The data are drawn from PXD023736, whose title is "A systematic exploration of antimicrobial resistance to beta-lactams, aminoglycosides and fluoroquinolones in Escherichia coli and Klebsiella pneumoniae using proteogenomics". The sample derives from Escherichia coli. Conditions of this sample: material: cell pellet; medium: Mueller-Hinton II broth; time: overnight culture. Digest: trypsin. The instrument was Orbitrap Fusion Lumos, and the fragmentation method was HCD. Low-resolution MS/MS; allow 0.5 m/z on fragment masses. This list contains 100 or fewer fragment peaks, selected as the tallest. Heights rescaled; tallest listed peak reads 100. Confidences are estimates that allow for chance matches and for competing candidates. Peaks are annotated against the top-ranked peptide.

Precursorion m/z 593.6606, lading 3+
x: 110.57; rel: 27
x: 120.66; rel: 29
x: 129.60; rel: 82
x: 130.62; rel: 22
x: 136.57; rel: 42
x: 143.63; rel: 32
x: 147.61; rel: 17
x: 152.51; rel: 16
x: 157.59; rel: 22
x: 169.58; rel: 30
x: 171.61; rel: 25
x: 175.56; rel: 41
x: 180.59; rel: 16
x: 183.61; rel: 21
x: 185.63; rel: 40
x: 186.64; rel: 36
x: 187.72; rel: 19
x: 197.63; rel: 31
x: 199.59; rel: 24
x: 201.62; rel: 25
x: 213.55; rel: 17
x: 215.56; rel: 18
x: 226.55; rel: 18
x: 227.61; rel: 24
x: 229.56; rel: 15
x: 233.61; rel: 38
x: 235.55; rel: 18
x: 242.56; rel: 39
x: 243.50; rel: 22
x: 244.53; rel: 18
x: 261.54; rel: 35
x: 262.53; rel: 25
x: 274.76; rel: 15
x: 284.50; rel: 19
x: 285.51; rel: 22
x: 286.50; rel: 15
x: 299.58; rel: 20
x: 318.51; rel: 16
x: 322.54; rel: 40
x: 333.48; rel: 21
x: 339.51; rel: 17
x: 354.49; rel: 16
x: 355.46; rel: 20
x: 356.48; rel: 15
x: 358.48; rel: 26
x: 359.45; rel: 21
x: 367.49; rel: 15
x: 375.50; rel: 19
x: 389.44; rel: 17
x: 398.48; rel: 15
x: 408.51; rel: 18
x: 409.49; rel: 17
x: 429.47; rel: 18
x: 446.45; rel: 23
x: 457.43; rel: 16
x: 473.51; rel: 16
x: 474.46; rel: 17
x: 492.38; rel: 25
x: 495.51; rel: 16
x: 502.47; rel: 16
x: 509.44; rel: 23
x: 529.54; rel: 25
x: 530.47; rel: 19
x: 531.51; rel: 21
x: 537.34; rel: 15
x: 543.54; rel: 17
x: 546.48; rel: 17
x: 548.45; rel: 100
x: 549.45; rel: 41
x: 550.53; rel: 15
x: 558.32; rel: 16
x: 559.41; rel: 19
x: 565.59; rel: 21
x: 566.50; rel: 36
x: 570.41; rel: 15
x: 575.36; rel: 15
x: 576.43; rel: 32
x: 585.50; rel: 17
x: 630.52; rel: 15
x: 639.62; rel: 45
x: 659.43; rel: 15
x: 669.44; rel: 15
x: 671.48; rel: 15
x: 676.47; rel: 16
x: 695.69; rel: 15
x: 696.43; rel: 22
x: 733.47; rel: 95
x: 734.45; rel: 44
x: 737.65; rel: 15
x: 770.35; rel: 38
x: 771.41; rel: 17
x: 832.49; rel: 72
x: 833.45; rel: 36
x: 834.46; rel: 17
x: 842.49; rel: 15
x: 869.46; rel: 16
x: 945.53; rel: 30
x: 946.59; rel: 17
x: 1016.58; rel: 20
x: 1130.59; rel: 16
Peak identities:
- y1 +R, 175.56
- y2 +F, 322.54
- y4 +PE, 548.45
- y5 +K, 676.47
- y6 +G, 733.47
- y7 +V, 832.49
- y8^2+ +L, 473.51
- y11^2+ +FNA, 639.62
- b4, 389.44
- b5 +L, 502.47
- b9^2+ or a5, 474.46
- y4 iso1, 549.45
- y6 iso1, 734.45
- y7 iso1, 833.45
Top hit: AGLM[Oxidation]LFNALVGKPEFR, probability 99%
Chemical formula: C82H131N21O21S; Precursor mass error: +2.8 ppm; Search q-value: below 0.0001; Protein: Intermembrane phospholipid transport system permease protein MlaE (mlaE, P64608); Protein positions: 23-38; Observed mass: 1777.960 Da; Order taken from the database: A1-M4, F6-A8, P13-E14